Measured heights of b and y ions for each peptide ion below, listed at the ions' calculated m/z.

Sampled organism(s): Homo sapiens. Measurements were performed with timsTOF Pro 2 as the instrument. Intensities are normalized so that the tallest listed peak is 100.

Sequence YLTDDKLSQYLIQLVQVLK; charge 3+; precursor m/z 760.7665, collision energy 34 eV
260.197	78 "y2"
468.737	32 "b8 2+"
532.767	100 "b9 2+"
586.392	34 "y5"
608.256	33 "b5"
614.298	53 "b10 2+"
670.840	39 "b11 2+"
699.476	55 "y6"
791.412	31 "b13 2+"
827.535	42 "y7"
897.488	48 "b15 2+"
936.467	33 "b8"
940.619	50 "y8"
961.517	76 "b16 2+"
1002.572	66 "y17 2+"
1011.051	53 "b17 2+"
1053.703	23 "y9"
1064.526	74 "b9"
1227.589	58 "b10"

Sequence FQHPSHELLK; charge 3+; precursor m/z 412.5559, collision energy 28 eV
260.197	70 "y2"
276.134	64 "b2"
320.195	100 "y5 2+"
373.281	76 "y3"
412.237	99 "y7 2+"
413.193	56 "b3"
432.193	79 "b7 2+"
480.767	97 "y8 2+"
502.324	64 "y4"
545.277	15 "b9 2+"
597.278	58 "b5"
639.382	67 "y5"
726.414	87 "y6"
734.337	40 "b6"
823.467	58 "y7"
863.379	56 "b7"
976.464	19 "b8"

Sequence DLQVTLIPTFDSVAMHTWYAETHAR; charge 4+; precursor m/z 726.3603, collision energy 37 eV
229.118	48 "b2"
357.177	73 "b3"
383.215	35 "y3"
456.245	61 "b4"
484.263	31 "y4"
557.293	47 "b5"
613.305	43 "y5"
636.299	46 "y10 2+"
670.377	78 "b6"
684.342	100 "y6"
783.461	45 "b7"
830.388	59 "y14 2+"
847.406	34 "y7"
887.902	54 "y15 2+"
961.436	41 "y16 2+"
1011.960	40 "y17 2+"
1033.485	49 "y8"
1060.486	59 "y18 2+"
1134.533	18 "y9"
1224.094	45 "y21 2+"
1271.592	17 "y10"
1402.632	12 "y11"
1572.738	6 "y13"

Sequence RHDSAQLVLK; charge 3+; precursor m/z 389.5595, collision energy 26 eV
205.101	45 "b3 2+"
248.617	34 "b4 2+"
260.197	32 "y2"
294.167	23 "b2"
300.708	30 "y5 2+"
348.165	48 "b6 2+"
359.265	18 "y3"
404.707	36 "b7 2+"
409.194	45 "b3"
472.349	17 "y4"
496.226	9 "b4"
567.263	17 "b5"
600.408	15 "y5"
671.445	26 "y6"
695.322	100 "b6"
758.477	19 "y7"
808.406	23 "b7"
873.504	3 "y8"
907.474	20 "b8"

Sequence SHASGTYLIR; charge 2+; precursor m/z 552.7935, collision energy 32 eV
225.098	41 "b2"
288.203	35 "y2"
296.135	24 "b3"
564.350	33 "y4"
722.420	32 "y6"
809.452	72 "y7"
880.489	100 "y8"